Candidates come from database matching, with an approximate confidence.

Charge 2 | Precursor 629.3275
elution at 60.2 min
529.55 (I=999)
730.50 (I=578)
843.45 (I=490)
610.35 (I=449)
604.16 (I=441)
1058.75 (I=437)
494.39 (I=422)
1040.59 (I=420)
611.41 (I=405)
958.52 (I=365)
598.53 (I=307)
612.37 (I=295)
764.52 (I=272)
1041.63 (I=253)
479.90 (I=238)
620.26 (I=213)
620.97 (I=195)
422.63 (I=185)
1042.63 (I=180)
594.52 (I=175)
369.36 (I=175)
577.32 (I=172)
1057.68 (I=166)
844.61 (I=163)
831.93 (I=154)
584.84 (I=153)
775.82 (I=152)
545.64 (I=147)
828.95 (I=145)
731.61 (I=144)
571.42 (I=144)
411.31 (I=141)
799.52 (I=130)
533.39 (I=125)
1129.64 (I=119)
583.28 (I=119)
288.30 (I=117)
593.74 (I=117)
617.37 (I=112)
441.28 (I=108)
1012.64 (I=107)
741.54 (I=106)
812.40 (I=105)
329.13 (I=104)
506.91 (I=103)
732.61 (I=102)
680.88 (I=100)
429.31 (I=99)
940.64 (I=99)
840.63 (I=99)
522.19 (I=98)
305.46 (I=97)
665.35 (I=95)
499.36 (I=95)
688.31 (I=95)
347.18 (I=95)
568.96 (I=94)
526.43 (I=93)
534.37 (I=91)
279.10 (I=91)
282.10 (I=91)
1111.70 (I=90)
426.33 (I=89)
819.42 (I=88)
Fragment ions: 347.18: y_3 +EAK | 494.39: y_4 +F | 730.50: y_6 +HV | 843.45: y_7 +L | 958.52: y_8 +D | 479.90: y_8^2 | 1057.68: y_9 +V | 529.55: y_9^2 | 665.35: b_6 | 764.52: b_7 +V | 1040.59: b_9 +FE | 1111.70: b_10 +A | 1012.64: a_9 | 731.61: y_6 isotope | 844.61: y_7 isotope | 1041.63: b_9 isotope
Possible peptides: {"AEVDLHVFEAK": "very high"}
Formula: C57H88N14O18
Precursor error: +0.3 ppm
Bond coverage: 9 of 10
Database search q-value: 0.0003
Protein: Surfactin synthase subunit 2 (srfAB, Q04747)
Position in protein: 2169-2179
Protein's organism: Bacillus subtilis

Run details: The sample derives from Bacillus subtilis subsp. subtilis str. 168. The sample: strain: 168; material: affinity pull-down eluate; extract: SDS-PAGE gel band, in-gel trypsin digest. The proteins underwent trypsin digestion. Fragmentation method: CID. Fragments were measured at unit resolution, so match them within 0.5 m/z.